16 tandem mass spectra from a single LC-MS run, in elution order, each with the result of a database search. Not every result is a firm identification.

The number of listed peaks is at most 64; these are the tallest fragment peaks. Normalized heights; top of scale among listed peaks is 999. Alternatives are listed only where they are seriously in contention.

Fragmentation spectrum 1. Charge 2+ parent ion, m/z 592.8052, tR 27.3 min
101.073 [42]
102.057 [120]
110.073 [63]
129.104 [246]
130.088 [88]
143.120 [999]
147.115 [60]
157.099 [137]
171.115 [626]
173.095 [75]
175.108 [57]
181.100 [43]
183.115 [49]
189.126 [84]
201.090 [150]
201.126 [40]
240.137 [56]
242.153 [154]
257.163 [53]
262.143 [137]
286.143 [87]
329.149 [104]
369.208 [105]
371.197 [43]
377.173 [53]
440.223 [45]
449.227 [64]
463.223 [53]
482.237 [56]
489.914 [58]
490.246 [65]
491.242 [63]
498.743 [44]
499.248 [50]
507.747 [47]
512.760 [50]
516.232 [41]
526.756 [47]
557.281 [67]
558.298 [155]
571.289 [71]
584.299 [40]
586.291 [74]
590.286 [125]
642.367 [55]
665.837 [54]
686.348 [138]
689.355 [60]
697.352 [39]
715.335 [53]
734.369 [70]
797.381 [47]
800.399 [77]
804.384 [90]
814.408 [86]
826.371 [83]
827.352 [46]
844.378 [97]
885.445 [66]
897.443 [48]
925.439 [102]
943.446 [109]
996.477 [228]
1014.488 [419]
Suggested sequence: AVAEQKEEE[Dehydrated]VA
Conf.: fair
Also possible: none found
Marked peaks: imm(Q) (101.073); imm(E) (102.057); a2 (143.120); b2 (171.115); internal-AE-CO (173.095); y2 (189.126); internal-AE (201.090); b3 (242.153); internal-QK (257.163); internal-AEQ (329.149); b4 (371.197); y8-H2O²⁺ (463.223); b5-NH3 (482.237); b9²⁺ (498.743); b9²⁺ M+1 (499.248); y9²⁺ (507.747); y10²⁺ (557.281); y6 (686.348); y7-NH3 (797.381); y7 (814.408); b8 (885.445); y8-H2O (925.439); y8 (943.446); b9 (996.477); y9 (1014.488)

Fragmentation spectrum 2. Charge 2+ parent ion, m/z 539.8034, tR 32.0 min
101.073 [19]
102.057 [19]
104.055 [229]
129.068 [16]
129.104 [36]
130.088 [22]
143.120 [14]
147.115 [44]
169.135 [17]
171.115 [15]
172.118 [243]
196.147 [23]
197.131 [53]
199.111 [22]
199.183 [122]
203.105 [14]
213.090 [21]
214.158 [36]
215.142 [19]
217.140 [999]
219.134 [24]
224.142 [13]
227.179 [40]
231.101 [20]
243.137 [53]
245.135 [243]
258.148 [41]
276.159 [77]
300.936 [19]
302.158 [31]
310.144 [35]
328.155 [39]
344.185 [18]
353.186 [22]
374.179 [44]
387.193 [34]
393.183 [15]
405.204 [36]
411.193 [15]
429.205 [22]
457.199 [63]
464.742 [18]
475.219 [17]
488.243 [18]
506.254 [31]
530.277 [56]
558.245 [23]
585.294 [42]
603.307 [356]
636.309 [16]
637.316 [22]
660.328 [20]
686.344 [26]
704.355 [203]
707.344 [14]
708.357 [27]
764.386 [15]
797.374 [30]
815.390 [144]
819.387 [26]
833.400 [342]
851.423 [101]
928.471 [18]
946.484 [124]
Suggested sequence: unidentified

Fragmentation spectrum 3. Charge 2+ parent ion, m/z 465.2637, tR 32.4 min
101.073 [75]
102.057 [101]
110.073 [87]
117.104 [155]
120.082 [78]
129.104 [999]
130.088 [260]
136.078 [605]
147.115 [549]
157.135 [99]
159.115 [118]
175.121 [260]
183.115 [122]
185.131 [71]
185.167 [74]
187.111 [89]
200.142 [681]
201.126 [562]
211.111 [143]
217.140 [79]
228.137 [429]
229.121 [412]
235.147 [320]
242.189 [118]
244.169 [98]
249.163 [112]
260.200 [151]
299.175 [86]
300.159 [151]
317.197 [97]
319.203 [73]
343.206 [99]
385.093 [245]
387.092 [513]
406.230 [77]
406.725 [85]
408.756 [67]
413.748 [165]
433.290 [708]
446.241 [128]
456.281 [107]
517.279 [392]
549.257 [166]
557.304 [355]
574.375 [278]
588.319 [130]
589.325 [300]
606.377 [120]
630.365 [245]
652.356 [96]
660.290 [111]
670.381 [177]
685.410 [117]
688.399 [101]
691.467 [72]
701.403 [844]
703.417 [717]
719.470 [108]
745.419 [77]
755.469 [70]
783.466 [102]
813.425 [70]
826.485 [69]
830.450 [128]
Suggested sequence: VQ[Deamidated]ALAEAAR
Conf.: firm
Also possible: none found
Chemical formula: C39H68N12O14
Error: +16.2 ppm
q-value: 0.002
Order not shown by the fragments: none
Marked peaks: imm(E) (102.057); y1 (175.121); a2 (201.126); b2-H2O (211.111); b2 (229.121); b3 (300.159); y3 (317.197); y8-H2O²⁺ (406.725); y4 (446.241); y5 (517.279); y6 (630.365); y7 (701.403); y8-NH3 (813.425); y8 (830.450)

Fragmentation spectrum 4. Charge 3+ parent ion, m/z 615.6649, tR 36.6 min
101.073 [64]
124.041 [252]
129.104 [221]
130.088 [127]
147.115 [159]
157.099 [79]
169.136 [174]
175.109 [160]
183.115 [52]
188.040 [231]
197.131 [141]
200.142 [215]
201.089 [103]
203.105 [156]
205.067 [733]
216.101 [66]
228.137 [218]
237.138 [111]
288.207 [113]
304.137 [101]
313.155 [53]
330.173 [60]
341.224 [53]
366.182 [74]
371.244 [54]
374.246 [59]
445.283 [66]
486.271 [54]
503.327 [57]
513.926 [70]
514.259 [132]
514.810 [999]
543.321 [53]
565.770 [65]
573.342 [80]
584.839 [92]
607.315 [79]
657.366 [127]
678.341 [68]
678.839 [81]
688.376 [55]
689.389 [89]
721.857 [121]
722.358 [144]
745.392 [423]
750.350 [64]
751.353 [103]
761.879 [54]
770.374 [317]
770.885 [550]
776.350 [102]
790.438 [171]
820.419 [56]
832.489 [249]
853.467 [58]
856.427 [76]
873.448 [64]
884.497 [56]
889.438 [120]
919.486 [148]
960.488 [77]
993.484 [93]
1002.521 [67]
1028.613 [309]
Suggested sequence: NLKVDSLNSQGDQANLK via the M+1 peak
Conf.: firm
Also possible: none found
Chemical formula: C76H130N24O29
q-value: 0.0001
Order not shown by the fragments: N1-L2, K3-S6, L7-N8, N15-L16
Marked peaks: imm(Q) (101.073); y1-H2O (129.104); y1-NH3 (130.088); y1 (147.115); a2 (200.142); b2 (228.137); y3 (374.246); y4 (445.283); b9²⁺ (486.271); y5 (573.342); b6 (657.366); y6 (688.376); y7 (745.392); y8-NH3 (856.427); y8 (873.448); b8 (884.497); y9 (960.488)

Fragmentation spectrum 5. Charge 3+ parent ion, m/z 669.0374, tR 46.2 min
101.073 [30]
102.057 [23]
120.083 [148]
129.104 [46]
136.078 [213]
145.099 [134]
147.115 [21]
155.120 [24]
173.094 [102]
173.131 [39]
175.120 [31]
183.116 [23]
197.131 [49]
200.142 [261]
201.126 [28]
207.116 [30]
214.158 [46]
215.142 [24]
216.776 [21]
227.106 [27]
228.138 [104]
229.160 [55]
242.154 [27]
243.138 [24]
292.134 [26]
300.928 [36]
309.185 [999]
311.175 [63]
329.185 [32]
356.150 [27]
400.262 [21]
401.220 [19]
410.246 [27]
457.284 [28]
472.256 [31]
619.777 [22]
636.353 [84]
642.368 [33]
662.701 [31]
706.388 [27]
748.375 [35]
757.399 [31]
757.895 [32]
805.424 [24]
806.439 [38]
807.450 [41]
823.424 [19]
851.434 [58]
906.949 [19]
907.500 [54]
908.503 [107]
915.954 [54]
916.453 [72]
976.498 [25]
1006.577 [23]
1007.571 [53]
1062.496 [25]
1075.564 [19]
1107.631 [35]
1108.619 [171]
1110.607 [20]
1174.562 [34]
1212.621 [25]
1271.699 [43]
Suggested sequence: QLYQTVPVVESLKQEDK via the M+1 peak
Conf.: tentative
Also possible: none found
Marked peaks: a1 (101.073); imm(E) (102.057); y1-H2O (129.104); imm(Y) (136.078); y1 (147.115); a2 (214.158); b2 (242.154); y11²⁺ (636.353); precursor-H2O³⁺ (662.701); b14²⁺ (807.450); y8 (976.498); y9 (1075.564); y11 (1271.699)

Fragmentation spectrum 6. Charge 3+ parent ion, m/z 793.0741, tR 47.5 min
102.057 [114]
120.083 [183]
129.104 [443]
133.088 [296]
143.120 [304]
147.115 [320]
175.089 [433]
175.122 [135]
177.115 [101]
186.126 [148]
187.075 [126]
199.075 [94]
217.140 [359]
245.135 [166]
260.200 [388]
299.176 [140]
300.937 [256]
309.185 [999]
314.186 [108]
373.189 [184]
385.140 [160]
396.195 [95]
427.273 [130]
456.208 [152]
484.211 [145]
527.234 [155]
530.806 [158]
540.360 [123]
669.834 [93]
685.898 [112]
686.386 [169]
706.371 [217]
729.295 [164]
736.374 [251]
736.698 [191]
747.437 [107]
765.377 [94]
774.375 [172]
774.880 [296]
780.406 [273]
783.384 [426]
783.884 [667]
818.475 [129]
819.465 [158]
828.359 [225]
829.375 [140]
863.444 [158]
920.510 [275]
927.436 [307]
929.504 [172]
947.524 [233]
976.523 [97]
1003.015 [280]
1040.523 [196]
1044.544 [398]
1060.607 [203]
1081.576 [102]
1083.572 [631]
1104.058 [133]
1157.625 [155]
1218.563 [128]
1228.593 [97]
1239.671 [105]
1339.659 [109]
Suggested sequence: GIW[Oxidation]SEEKENEVIEATKEEIK
Conf.: tentative
Also possible: none found
Marked peaks: imm(E) (102.057); y1-H2O (129.104); a2 (143.120); y1 (147.115); y2 (260.200); b3 (373.189); y9²⁺ (530.806); y18³⁺ (736.374); y6 (747.437); y7 (818.475); b7-NH3 (829.375); y8-H2O (929.504); y8 (947.524); y17²⁺ (1003.015); y9 (1060.607); y18²⁺ (1104.058); b10 (1218.563)

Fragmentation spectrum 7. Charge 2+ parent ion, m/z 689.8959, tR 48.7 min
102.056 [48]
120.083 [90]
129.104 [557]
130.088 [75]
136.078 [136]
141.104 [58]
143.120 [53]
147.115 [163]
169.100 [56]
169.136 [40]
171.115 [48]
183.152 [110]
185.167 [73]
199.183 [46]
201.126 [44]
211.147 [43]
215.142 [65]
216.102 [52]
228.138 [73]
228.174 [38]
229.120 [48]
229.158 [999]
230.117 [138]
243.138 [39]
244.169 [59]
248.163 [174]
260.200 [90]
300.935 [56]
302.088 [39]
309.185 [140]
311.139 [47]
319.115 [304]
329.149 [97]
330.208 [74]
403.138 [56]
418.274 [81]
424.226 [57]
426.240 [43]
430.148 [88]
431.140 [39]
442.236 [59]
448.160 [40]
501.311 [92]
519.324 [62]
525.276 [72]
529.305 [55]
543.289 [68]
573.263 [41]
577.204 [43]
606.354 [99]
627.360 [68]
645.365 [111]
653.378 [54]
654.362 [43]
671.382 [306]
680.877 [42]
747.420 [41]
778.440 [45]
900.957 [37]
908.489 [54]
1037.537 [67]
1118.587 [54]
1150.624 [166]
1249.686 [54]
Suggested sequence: KVLENYLEELK via the M+1 peak
Conf.: good
Also possible: none found
Chemical formula: C63H104N14O20
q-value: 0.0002
Order not shown by the fragments: N5-Y6, L7-E9
Marked peaks: imm(E) (102.056); y1-H2O (129.104); y1-NH3 (130.088); imm(Y) (136.078); y1 (147.115); b2-NH3 (211.147); b2 (228.174); y2 (260.200); precursor-NH3²⁺ (680.877); b6 (747.420); y7 (908.489); y8 (1037.537); b9 (1118.587); y9 (1150.624); y10 (1249.686)

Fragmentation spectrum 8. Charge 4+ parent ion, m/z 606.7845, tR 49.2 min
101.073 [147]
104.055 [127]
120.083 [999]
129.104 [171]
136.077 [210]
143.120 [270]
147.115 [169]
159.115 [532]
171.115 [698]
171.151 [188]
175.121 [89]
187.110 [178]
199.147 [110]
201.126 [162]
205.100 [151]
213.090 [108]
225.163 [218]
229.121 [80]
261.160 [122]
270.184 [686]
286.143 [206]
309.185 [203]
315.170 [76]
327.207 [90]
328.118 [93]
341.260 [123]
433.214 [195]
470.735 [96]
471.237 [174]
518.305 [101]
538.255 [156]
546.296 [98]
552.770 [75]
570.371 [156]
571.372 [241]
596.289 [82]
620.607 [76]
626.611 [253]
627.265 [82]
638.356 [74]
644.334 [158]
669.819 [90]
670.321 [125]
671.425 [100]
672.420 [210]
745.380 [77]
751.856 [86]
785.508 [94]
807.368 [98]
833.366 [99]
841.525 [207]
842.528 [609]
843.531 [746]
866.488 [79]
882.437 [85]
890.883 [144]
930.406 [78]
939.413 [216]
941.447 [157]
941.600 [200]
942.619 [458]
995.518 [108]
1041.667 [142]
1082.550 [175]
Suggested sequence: FGLDLPN[Deamidated]DTEDWHHTPEEAAK via the M+1 peak
Conf.: good
Also possible: none found
Chemical formula: C107H151N27O38
Order not shown by the fragments: F1-G2, L3-D4, D8-H13, P16-A20
Marked peaks: imm(F) (120.083); y1-H2O (129.104); y1 (147.115); y2-NH3 (201.126); b2 (205.100); internal-GLD (286.143); internal-PN[Deamidated]D (328.118); b4 (433.214); a5 (518.305); b5 (546.296); y16³⁺ (626.611); y6 (644.334); y7 (745.380); y14²⁺ (833.366); y8 (882.437); y15²⁺ (890.883); b16-NH3²⁺ (930.406); y16²⁺ (939.413)

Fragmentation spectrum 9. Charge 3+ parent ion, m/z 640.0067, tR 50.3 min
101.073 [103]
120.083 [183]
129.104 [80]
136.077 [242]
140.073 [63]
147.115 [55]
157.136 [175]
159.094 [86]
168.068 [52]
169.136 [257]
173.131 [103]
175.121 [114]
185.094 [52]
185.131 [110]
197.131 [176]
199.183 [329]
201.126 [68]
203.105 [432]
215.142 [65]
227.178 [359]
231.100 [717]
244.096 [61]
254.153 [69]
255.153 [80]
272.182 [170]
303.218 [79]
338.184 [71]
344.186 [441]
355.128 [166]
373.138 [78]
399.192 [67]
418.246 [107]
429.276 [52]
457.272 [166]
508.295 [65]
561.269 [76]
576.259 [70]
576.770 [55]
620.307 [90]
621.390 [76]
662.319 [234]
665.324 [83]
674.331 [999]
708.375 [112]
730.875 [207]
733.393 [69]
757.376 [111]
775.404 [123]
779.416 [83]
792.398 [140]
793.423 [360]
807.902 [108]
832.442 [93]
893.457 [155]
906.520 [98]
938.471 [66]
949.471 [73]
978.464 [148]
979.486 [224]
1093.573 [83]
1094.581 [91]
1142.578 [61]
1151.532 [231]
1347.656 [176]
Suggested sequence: TELLIPVSDSELSDDRK via the M+1 peak
Conf.: firm
Also possible: none found
Chemical formula: C81H137N21O32
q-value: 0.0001
Order not shown by the fragments: T1-E2, P6-V7, S8-D9, S10-E11, S13-D14
Marked peaks: y1-H2O (129.104); y1 (147.115); internal-PV-CO (169.136); internal-LS-CO (173.131); internal-PV (197.131); internal-LL-CO (199.183); internal-LS (201.126); a2 (203.105); internal-LL (227.178); b2 (231.100); y2 (303.218); b3 (344.186); internal-PVSD (399.192); y3 (418.246); a4 (429.276); b4 (457.272); y5 (620.307); y12-H2O²⁺ (665.324); y12²⁺ (674.331); y13²⁺ (730.875); y6 (733.393); y8 (949.471); y10 (1151.532); y12 (1347.656)

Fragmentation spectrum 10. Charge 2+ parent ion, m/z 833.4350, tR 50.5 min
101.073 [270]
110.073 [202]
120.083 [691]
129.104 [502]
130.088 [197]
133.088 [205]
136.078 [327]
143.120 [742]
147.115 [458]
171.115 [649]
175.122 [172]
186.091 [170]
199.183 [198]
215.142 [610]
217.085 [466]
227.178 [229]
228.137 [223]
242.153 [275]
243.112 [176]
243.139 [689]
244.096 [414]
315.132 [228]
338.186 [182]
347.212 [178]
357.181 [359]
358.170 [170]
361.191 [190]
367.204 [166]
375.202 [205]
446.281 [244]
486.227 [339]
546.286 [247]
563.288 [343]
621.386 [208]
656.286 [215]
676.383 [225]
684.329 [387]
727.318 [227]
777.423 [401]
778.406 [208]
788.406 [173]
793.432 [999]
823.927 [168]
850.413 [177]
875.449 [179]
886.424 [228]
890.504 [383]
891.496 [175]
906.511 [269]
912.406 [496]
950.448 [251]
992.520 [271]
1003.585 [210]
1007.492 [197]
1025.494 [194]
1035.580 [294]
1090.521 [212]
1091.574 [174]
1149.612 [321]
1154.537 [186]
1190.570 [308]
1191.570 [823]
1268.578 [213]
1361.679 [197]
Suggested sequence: VGFGITDDDVVQEAAK via the M+2 peak
Conf.: tentative
Also possible: none found
Marked peaks: imm(F) (120.083); a2 (129.104); y1-NH3 (130.088); y1 (147.115); b4 (361.191); y5 (546.286); y11 (1190.570); y11 M+1 (1191.570)

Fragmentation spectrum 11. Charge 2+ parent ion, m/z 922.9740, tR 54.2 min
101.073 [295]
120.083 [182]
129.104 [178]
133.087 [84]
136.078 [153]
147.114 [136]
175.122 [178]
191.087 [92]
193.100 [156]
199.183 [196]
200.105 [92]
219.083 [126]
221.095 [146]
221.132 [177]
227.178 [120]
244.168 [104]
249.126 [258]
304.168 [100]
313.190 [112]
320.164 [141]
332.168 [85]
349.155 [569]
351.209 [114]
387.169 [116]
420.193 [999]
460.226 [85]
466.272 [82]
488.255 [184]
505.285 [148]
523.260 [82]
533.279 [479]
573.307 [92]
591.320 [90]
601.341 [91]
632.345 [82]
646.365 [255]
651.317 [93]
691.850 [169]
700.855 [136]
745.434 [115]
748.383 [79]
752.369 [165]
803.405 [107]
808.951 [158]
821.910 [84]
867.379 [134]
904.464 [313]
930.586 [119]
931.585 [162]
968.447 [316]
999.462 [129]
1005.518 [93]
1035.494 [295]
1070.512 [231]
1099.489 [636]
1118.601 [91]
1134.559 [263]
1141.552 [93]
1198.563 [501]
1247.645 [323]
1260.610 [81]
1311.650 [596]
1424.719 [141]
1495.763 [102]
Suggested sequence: GYQAILVMTDTM[Oxidation]SIER via the M+1 peak
Conf.: good
Also possible: none found
Chemical formula: C78H130N20O27S2
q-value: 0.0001
Order not shown by the fragments: G1-Y2, T9-D10, M12-I14
Marked peaks: imm(Q) (101.073); imm(Y) (136.078); y1 (175.122); a2 (193.100); internal-IL-CO (199.183); internal-QA (200.105); b2 (221.095); internal-IL (227.178); y2 (304.168); internal-QAI (313.190); internal-VMT (332.168); b3 (349.155); b4 (420.193); a5 (505.285); b5 (533.279); b6 (646.365); y5 (651.317); b7 (745.434); y13²⁺ (748.383); y6 (752.369); y14-H2O²⁺ (803.405); y8 (968.447); y9-CH4SO (1035.494); y9 (1099.489); y10-CH4SO (1134.559); y10 (1198.563); y11-CH4SO (1247.645); y11 (1311.650); y12 (1424.719); y13 (1495.763)

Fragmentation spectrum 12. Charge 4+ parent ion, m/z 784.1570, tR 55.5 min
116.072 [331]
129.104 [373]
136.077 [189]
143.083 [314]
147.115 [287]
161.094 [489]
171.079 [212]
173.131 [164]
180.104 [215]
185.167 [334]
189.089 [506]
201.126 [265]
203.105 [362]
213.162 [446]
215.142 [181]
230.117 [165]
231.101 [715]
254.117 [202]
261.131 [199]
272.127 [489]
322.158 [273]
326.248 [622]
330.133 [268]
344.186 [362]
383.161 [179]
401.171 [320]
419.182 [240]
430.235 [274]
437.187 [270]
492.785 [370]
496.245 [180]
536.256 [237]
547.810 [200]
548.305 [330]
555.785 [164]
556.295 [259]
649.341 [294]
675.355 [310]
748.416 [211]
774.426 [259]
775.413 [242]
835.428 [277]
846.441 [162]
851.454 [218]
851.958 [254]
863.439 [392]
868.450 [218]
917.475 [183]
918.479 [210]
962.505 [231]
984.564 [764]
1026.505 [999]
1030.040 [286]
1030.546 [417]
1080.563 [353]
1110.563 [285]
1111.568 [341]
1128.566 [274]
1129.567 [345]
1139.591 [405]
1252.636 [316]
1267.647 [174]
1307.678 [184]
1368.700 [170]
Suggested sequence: STTELVDDLTGN[Deamidated]GKPLYTDQPIVHDYLK
Conf.: fair
Also possible: none found
Marked peaks: y1-H2O (129.104); imm(Y) (136.077); y1 (147.115); a2 (161.094); b2-H2O (171.079); b2 (189.089); b3-H2O (272.127); internal-VDD (330.133); internal-TEL (344.186); b4-H2O (401.171); b4 (419.182); y8²⁺ (492.785); y9-H2O²⁺ (547.810); y9-NH3²⁺ (548.305); y5 (675.355); y6 (774.426); y14²⁺ (851.454); y14²⁺ M+1 (851.958); y8 (984.564); y18²⁺ (1030.040); y18²⁺ M+1 (1030.546); y19²⁺ (1080.563)

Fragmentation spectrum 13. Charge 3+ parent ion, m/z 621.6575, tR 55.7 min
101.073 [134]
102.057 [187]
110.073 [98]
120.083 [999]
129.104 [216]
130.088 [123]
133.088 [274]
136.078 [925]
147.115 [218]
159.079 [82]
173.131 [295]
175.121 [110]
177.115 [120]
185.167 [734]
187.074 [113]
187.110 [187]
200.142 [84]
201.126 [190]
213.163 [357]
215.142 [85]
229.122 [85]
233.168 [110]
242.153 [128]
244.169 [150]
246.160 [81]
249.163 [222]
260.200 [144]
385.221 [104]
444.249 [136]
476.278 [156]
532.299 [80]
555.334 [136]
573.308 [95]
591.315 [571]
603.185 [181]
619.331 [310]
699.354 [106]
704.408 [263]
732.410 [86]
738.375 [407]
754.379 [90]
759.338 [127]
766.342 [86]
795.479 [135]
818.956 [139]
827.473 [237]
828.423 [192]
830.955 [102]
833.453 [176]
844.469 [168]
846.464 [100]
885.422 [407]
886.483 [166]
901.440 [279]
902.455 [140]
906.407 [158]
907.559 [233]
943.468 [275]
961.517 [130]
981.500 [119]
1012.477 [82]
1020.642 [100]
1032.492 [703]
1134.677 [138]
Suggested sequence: KSVEFLEQYFDSEIK via the M+1 peak
Conf.: firm
Also possible: none found
Chemical formula: C86H128N18O28
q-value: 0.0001
Order not shown by the fragments: K1-E4, F10-D11, S12-E13
Marked peaks: imm(Q) (101.073); imm(E) (102.057); imm(F) (120.083); y1-H2O (129.104); y1-NH3 (130.088); imm(Y) (136.078); y1 (147.115); y2 (260.200); b4 (444.249); y4 (476.278); b5-H2O (573.308); b5 (591.315); b6 (704.408); y6 (738.375); b7 (833.453); y7 (901.440); b8 (961.517); y8-NH3 (1012.477)

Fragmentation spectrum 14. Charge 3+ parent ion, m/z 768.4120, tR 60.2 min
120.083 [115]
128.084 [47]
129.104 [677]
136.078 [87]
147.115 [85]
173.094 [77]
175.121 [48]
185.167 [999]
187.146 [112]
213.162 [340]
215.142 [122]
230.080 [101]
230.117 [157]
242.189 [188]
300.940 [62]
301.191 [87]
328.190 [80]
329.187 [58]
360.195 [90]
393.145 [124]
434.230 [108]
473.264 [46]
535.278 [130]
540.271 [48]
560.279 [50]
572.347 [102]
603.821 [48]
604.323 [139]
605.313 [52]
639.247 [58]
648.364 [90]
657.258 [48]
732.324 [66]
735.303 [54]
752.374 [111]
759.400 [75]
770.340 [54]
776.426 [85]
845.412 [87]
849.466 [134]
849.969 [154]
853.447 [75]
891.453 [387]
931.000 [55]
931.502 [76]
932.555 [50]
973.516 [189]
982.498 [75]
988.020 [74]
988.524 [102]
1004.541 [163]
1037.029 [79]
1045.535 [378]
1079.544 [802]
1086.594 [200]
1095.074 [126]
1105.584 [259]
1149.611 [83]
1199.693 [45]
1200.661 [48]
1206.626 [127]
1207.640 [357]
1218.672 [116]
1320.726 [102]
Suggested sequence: IVDNYYTLIKPETPFFWR via the M+1 peak
Conf.: firm
Also possible: none found
Chemical formula: C113H160N24O28
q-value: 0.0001
Order not shown by the fragments: Y6-L8, T13-W17
Marked peaks: imm(F) (120.083); imm(Y) (136.078); y1 (175.121); a2 (185.167); internal-TL-CO (187.146); b2 (213.162); internal-TL (215.142); internal-DN (230.080); internal-IK (242.189); b3 (328.190); internal-DNY (393.145); y8²⁺ (540.271); y9²⁺ (604.323); y13²⁺ (849.466); y13²⁺ M+1 (849.969); y6 (853.447); y14²⁺ (931.000); y14²⁺ M+1 (931.502); b8 (982.498); y15²⁺ (988.020); y15²⁺ M+1 (988.524); y16-NH3²⁺ (1037.029); y16²⁺ (1045.535); y8 (1079.544); y17²⁺ (1095.074); y9 (1207.640); b11 (1320.726)

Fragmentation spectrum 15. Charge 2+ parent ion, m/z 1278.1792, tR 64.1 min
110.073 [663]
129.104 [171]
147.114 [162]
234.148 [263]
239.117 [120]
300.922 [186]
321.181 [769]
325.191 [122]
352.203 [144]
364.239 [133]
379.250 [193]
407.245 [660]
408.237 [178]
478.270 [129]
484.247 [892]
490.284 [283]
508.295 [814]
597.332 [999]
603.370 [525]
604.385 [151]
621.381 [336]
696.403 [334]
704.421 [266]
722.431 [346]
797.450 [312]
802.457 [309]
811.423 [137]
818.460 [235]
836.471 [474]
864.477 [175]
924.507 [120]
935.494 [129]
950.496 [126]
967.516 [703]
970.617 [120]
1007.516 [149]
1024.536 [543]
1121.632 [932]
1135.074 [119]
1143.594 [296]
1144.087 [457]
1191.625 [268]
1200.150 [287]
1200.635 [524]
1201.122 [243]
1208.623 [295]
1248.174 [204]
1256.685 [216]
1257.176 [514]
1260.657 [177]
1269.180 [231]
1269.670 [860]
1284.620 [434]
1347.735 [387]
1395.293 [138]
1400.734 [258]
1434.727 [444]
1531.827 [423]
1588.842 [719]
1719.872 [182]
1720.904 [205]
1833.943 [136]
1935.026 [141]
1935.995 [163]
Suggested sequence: [Carbamyl]-ILHTLTNMGPSPEPNLTVLYSSK
Conf.: good
Also possible: none found
Chemical formula: C113H183N29O36S
Error: +13.2 ppm
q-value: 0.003
Order not shown by the fragments: I1-L2, P10-S11, P12-E13, P14-L16
Marked peaks: imm(H) (110.073); a1 (129.104); y1 (147.114); y2 (234.148); internal-HT (239.117); y3 (321.181); internal-PNL (325.191); internal-LHT (352.203); a3 (379.250); b3 (407.245); y4 (484.247); b4-H2O (490.284); b4 (508.295); y5 (597.332); b5-H2O (603.370); b5 (621.381); y6 (696.403); b6-H2O (704.421); b6 (722.431); y7 (797.450); b7-H2O (818.460); b7 (836.471); b8-NH3 (950.496); b8 (967.516); b9-NH3 (1007.516); b9 (1024.536); y10 (1121.632); y21-NH3²⁺ (1135.074); y21²⁺ (1143.594); y21²⁺ M+1 (1144.087); y22-NH3²⁺ (1191.625); b11 (1208.623); precursor-H2O²⁺ (1269.180); precursor-NH3²⁺ (1269.670); y12 (1347.735); b13 (1434.727); y14 (1531.827); y15 (1588.842); y16 (1719.872); y17 (1833.943)

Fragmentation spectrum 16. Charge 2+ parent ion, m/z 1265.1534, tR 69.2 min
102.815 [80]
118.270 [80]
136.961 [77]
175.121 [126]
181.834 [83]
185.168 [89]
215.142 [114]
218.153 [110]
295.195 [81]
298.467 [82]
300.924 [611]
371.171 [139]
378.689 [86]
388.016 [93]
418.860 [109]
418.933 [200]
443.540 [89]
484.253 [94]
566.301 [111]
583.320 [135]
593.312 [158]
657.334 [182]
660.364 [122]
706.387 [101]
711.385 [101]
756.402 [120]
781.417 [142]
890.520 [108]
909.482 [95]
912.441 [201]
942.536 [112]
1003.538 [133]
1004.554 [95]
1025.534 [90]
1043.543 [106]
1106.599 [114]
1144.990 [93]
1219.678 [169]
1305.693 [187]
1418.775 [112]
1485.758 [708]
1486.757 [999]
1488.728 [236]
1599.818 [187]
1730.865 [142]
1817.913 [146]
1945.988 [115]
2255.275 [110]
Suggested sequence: GNAQIVQ[Deamidated]SMIPLSEMFGYATTLR via the M+1 peak
Conf.: tentative
Also possible: GNAQIVQSMIPLSEMFGYATTLR via the M+2 peak (tentative)
The 1 Da shift has two readings: isotope or deamidation.
Marked peaks (best match): y1 (175.121); b4 (371.171); b5 (484.253); b6-NH3 (566.301); b6 (583.320); y6-H2O (706.387); y7 (781.417); b9-H2O (912.441); b10-H2O (1025.534); b10 (1043.543); y13 (1485.758); y13 M+1 (1486.757); y17 (1945.988)

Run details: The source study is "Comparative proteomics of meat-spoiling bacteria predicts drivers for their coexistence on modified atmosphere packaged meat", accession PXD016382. Sample details: material: bacterial cells; medium: meat simulation medium; time: exponential growth phase. The peptides come from proteins digested with trypsin. Tandem mass spectra were obtained on Q Exactive HF-X by means of HCD fragmentation.